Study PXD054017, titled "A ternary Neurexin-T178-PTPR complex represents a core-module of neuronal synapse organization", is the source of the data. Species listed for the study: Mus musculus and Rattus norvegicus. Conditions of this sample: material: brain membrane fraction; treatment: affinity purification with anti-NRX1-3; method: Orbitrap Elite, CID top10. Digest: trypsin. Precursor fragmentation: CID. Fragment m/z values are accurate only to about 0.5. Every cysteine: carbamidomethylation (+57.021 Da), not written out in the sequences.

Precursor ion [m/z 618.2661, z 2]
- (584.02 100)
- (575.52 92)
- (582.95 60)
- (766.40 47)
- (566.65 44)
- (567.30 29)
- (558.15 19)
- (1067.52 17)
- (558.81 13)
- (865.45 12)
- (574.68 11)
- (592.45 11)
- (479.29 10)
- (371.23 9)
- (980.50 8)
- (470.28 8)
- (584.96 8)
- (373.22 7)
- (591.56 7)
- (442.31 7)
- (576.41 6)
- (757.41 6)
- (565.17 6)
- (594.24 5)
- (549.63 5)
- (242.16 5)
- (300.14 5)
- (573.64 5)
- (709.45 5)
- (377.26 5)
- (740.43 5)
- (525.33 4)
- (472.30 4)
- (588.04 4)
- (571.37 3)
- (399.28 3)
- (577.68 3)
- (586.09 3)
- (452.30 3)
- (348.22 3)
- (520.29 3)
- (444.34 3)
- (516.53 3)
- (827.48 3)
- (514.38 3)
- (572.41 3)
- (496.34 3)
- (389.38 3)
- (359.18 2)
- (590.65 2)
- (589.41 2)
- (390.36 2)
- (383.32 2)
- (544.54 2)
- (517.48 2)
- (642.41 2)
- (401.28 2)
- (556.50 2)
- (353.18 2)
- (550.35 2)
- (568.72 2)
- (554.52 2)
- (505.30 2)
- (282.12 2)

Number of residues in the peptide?
The peptide has 12 residues.

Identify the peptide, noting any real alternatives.
#1 APSDVGDDMSNK (confidence 0.99)

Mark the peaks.
348.22 -> y3, 353.18 -> b4-18, 371.23 -> b4, 442.31 -> a5, 452.30 -> b5-18, 470.28 -> b5, 479.29 -> y4, 582.95 -> y11(2+), 594.24 -> y5, 642.41 -> b7, 709.45 -> y6, 757.41 -> b8, 766.40 -> y7, 865.45 -> y8, 980.50 -> y9, 1067.52 -> y10

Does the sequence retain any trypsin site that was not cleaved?
Missed cleavages: none.

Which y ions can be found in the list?
y3, y4, y5, y6, y7, y8, y9, y10 and y11.